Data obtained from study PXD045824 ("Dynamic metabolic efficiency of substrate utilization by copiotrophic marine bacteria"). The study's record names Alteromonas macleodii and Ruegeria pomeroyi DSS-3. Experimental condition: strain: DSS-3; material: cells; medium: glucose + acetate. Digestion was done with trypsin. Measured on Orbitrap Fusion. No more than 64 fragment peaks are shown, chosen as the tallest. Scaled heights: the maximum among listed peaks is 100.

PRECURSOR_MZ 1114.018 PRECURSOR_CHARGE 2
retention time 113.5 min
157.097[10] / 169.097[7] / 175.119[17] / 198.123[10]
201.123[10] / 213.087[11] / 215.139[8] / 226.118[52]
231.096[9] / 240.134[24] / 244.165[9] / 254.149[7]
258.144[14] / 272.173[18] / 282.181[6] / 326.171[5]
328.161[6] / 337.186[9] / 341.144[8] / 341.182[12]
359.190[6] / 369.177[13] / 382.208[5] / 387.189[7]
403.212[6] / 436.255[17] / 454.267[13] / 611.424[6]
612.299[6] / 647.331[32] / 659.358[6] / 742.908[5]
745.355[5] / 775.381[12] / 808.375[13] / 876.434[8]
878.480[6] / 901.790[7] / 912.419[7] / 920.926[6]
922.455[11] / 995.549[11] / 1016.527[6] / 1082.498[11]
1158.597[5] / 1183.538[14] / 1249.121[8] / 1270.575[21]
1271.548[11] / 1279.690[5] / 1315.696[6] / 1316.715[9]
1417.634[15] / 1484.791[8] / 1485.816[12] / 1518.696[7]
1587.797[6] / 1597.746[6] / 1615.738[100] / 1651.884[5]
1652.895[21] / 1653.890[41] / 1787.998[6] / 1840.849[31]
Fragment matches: [(175.119, "y1 +R"), (272.173, "y2 +P"), (403.212, "y3 +M"), (647.331, "y5 +PF"), (775.381, "y7 +GA"), (922.455, "y8 +F"), (1082.498, "y9 +C(+57.02)"), (1183.538, "y10 +T"), (1270.575, "y11 +S"), (1417.634, "y12 +F"), (1518.696, "y13 +T"), (1615.738, "y14 +P"), (808.375, "y14++"), (1840.849, "y16 +PQ"), (920.926, "y16++"), (157.097, "b2 +GV"), (258.144, "b3 +T"), (387.189, "b4 +E"), (612.299, "b6 +PQ"), (1597.746, "y14-H2O"), (912.419, "y16-NH3++"), (240.134, "b3-H2O"), (369.177, "b4-H2O"), (359.190, "a4"), (169.097, "int AP"), (198.123, "int PQ-CO"), (201.123, "int VT"), (213.087, "int TE-H2O"), (226.118, "int PQ"), (231.096, "int TE")]
First choice: GVTEPQPTFSTC(+57.02)FGAPFMPR
Confidence: secure, 99%
PTMs: carbamidomethylation on C12; Molecular formula: C100H147N25O29S2; Bond coverage: 15 of 19; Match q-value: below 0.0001; Protein match: Phosphoenolpyruvate carboxykinase (ATP) (pckA, Q5LVJ2); Residues: 387-406; Organism: Ruegeria pomeroyi; Precursor neutral mass: 2226.021 Da; Order not shown by the fragments: G1-V2, P5-Q6, G14-A15, P16-F17